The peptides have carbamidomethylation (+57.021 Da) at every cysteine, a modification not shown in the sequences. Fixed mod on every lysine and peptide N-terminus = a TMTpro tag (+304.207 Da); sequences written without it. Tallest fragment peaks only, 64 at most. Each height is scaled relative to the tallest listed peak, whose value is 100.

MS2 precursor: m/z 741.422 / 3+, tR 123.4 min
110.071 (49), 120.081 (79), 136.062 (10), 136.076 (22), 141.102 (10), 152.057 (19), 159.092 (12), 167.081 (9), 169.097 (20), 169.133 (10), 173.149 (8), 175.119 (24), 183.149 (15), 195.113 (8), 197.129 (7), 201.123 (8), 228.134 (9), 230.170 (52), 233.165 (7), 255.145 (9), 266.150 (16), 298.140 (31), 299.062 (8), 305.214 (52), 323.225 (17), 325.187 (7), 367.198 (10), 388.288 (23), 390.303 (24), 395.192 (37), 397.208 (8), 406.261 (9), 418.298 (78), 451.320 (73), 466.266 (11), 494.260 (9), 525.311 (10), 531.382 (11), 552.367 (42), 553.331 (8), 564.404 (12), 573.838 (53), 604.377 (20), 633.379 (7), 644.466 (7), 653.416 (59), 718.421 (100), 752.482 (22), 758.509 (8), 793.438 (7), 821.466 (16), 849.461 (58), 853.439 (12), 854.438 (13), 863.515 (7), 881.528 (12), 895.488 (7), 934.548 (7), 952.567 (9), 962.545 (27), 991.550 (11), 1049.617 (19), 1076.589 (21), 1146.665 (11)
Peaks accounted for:
y_1 +K: 451.32
y_2 +T: 552.37
y_3 +T: 653.42
y_4 +V: 752.48
y_5 +E: 881.53
y_6 +A: 952.57
y_7 +P: 1049.62
y_7^2: 525.31
y_8 +P: 1146.67
y_8^2: 573.84
b_1 +I: 418.30
b_2 +W: 604.38
b_3 +N: 718.42
b_4 +M: 849.46
b_5 +L: 962.55
b_6 +N: 1076.59
y_5-H2O: 863.52
y_6-H2O: 934.55
a_1: 390.30
a_4: 821.47
int PA-CO: 141.10
int PA: 169.10
int PP: 195.11
int VT: 201.12
int LN: 228.13
int PPA: 266.15
int PAE: 298.14
int LNP: 325.19
int PPAE: 395.19
int PAEV: 397.21
int PPAEV: 494.26
immonium W: 159.09
whole tag: 305.21
Top hit: IWNMLNPPAEVTTK
Posterior probability: 0.99
Molecular formula: C89[13C]14H166N20[15N]4O27S | Monoisotopic mass: 2221.2426 Da | Bond coverage: 13 of 13 | Protein: X-ray repair cross-complementing protein 5 (XRCC5, P13010) | Protein positions: 512-525 | Taxon: Homo sapiens | Cleavage: one end was not made by the enzyme | Order taken from the database: none

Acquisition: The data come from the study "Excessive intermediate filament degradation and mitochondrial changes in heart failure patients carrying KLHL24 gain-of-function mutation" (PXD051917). This one is from Homo sapiens. Digestion protease: trypsin. For these measurements the instrument was Orbitrap Exploris 480 and fragmentation was done by HCD.